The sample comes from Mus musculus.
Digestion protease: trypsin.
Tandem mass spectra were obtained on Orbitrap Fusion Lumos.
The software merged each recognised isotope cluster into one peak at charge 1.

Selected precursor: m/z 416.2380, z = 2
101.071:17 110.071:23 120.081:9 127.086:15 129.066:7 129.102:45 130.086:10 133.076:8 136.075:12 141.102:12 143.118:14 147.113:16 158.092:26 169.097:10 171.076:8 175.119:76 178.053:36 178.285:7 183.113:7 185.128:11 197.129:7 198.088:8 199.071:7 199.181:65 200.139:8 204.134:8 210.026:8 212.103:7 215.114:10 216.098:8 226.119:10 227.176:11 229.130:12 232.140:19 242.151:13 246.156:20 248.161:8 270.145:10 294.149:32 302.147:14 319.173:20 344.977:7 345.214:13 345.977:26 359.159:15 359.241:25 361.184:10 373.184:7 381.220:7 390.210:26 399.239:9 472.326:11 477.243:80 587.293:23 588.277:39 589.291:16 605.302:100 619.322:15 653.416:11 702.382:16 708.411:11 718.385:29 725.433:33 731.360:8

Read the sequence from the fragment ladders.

Converting the precursor at m/z 416.2380 (2+) to neutral mass gives 830.461 Da.

Start at 19.018 (water plus a proton) and follow the y series from the C-terminus:
y1 175.119: +156.101 = R
y2 232.140: +57.021 = G
y3 319.173: +87.033 = S
y4 390.210: +71.037 = A
y5 477.243: +87.033 = S
y6 605.302: +128.059 = Q
y7 718.385: +113.083 = L/I
What is left from the last y ion to MH+: 113.08 = L/I

Sequence matched: LLQSASGR (theoretical mass 830.461 Da). The steps do not tell L from I, so the letters chosen there are not shown by the ladders.

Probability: 0.99
Marked peaks: {"y6": 605.302, "y5": 477.243, "y1": 175.119, "a2": 199.181, "y6-NH3": 588.277, "y6-H2O²⁺": 294.149, "y7": 718.385, "y1-NH3": 158.092, "y4": 390.210, "y6-H2O": 587.293, "y3": 319.173, "y2": 232.140, "imm Q": 101.071, "y3-NH3": 302.147, "internal LQ": 242.151, "b2": 227.176, "y2-NH3": 215.114, "internal QS-H2O": 198.088, "internal QS": 216.098, "y4-NH3": 373.184}